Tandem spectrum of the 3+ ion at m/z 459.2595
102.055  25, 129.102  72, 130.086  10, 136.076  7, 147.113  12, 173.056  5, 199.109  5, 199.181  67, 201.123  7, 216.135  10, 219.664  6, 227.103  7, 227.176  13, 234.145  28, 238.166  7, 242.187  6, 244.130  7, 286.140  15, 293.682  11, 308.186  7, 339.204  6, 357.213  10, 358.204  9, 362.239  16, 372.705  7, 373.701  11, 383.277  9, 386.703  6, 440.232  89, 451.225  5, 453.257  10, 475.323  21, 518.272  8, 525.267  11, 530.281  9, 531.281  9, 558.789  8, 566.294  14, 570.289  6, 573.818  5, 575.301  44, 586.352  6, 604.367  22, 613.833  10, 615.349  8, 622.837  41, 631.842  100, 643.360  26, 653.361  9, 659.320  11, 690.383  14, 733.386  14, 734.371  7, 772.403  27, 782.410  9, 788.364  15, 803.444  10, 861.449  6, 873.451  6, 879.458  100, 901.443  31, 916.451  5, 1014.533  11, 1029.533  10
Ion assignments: 147.113 y1, 234.145 y2, 362.239 y3, 475.323 y4, 238.166 y4++, 604.367 y5, 575.301 y9++, 631.842 y10++, 227.176 b2, 383.277 b3, 643.360 b5, 772.403 b6, 386.703 b6++, 901.443 b7, 451.225 b7++, 1014.533 b8, 129.102 y1-H2O, 130.086 y1-NH3, 216.135 y2-H2O, 586.352 y5-H2O, 293.682 y5-H2O++, 358.204 y6-H2O++, 566.294 y9-H2O++, 622.837 y10-H2O++, 199.181 a2, 873.451 a7, 453.257 precursor-H2O+++, 242.187 LK internal, 102.055 imm E
Match: LLRMEEELKSK, 99%
Modifications: none
Precursor mass error: +1.9 ppm
Intensity explained: 58%
Source protein: ATPase AAA-2 domain protein (Amuc_0059, B2ULB6)
Position in protein: 528-538
Protein's organism: Akkermansia muciniphila
Probably co-isolated: LLDGVPEKSGAYK/3 at m/z 459.58, with 525.267 y5, 653.361 y6, 782.410 y7, 879.458 y8

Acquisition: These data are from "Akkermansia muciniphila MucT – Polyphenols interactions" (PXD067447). Sample: Akkermansia muciniphila ATCC BAA-835. The sample: strain: MucT (ATCC BAA-835); material: cells; medium: basal medium; treatment: vehicle control; time: 12 h. The enzyme used for digestion was trypsin. Spectra were acquired by HCD fragmentation; the instrument was Orbitrap Exploris 480.